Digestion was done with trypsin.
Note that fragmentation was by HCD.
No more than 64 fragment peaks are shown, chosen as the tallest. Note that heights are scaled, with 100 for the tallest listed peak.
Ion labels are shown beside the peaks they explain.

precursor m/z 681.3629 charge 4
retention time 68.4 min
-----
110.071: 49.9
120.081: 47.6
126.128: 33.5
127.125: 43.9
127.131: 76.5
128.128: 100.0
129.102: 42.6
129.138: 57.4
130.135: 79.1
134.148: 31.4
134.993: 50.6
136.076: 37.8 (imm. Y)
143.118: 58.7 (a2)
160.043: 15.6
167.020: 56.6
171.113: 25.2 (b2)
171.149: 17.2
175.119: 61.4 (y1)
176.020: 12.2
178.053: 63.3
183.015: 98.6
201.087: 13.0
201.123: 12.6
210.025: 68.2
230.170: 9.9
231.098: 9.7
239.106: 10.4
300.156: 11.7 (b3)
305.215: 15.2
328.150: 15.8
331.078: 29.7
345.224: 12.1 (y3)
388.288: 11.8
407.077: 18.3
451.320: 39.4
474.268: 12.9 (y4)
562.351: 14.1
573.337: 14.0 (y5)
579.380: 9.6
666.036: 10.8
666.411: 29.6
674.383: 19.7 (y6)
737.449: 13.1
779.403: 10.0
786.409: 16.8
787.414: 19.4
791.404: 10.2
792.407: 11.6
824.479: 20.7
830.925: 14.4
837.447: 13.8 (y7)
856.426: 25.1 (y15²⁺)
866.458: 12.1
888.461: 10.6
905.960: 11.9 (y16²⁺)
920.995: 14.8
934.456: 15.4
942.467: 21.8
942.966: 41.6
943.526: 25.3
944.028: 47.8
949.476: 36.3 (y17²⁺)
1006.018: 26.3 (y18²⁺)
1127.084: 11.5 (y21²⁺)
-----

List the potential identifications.
GIEAVGGKLSVTATRENMAYTVEGIR - high

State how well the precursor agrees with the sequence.
Error +3.9 ppm vs. calculated m/z 681.3603.